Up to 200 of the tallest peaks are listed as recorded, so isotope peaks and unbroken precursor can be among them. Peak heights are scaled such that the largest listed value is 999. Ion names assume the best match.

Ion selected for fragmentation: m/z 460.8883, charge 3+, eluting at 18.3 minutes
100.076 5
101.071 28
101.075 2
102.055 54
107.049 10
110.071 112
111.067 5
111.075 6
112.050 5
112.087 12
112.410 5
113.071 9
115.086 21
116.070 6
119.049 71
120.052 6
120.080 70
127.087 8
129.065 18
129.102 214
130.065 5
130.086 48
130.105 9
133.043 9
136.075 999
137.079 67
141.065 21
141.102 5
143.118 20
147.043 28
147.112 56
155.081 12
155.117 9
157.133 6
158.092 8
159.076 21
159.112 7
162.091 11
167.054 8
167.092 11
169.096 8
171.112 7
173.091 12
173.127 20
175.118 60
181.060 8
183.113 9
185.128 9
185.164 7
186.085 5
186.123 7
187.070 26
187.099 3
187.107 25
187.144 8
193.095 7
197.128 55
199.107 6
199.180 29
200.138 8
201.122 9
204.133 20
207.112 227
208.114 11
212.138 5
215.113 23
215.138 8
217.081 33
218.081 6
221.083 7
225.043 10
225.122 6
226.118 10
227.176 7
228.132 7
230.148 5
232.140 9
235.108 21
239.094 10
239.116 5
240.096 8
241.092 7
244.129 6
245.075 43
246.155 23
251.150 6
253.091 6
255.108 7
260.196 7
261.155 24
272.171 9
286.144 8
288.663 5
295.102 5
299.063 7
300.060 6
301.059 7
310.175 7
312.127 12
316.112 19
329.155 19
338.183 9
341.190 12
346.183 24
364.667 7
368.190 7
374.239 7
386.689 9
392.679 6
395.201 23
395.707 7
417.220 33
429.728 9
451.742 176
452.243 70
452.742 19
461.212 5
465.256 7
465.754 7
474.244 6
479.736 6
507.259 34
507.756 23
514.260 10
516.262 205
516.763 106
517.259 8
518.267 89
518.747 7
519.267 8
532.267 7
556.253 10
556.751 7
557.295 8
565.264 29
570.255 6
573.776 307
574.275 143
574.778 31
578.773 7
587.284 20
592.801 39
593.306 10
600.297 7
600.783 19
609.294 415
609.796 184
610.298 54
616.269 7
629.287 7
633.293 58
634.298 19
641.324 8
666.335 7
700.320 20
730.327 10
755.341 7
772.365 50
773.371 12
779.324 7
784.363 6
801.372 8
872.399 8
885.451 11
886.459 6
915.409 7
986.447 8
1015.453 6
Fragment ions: nothing assigned
Leading candidate: not identified
Neutral mass: 1379.643 Da

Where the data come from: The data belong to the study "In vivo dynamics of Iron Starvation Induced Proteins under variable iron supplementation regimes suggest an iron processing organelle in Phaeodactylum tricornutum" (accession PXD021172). Species of origin: Phaeodactylum tricornutum. Sample conditions: material: cells. Protease for the digest: trypsin. Recorded on Q Exactive Plus.